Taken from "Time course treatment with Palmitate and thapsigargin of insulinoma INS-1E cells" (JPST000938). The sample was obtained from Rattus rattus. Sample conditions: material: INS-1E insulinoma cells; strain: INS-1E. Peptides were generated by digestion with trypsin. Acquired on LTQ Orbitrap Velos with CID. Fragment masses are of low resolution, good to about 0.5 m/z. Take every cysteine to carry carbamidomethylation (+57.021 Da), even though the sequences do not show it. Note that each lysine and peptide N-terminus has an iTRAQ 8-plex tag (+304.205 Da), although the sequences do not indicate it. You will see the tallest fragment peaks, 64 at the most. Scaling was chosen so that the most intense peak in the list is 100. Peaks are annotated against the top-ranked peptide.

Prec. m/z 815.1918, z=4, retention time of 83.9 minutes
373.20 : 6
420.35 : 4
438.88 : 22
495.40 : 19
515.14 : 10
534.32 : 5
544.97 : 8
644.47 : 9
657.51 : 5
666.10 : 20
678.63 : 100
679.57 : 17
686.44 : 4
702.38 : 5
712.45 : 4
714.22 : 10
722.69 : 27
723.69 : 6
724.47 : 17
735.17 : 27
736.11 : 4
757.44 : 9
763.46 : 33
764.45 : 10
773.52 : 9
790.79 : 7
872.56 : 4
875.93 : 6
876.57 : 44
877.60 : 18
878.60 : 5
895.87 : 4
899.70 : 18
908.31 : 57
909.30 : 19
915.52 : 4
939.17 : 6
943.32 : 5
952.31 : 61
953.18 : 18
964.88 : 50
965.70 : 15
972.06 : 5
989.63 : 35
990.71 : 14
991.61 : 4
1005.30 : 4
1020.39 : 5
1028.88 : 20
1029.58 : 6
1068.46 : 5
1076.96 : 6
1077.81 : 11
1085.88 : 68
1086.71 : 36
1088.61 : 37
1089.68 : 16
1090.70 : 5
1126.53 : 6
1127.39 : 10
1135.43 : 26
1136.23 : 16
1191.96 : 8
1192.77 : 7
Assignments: 420.35 is b1; 495.40 is b6++; 534.32 is b2; 544.97 is b7++; 644.47 is y6; 666.10 is b9++; 678.63 is y12++; 722.69 is b10++; 724.47 is y18+++; 735.17 is y13++; 757.44 is y19+++; 763.46 is b4; 764.45 is b4 iso1; 773.52 is y7; 872.56 is y8; 876.57 is b5; 877.60 is b5 iso1; 908.31 is y15++; 952.31 is b13++; 964.88 is y16++; 989.63 is b6; 990.71 is b6 iso1; 1028.88 is y17++; 1085.88 is y18++; 1088.61 is b7; 1089.68 is b7 iso1; 1135.43 is y19++; 1191.96 is y20++
Match: DNTQLLVNQLW[Dioxidation]QLPTERVEEAVVAR
Confidence: strong, 85%
Alternative assignments: none close
Mods: dioxidation on W11
Mass error: +0.7 ppm
Bond coverage: 14 of 24
From protein: Ribosome biogenesis regulatory protein homolog (Rrs1, A1A5P2)
Position in protein: 67-91
Residues whose order the peaks leave open: T3-Q4, W11-Q12, P14-R17, E20-R25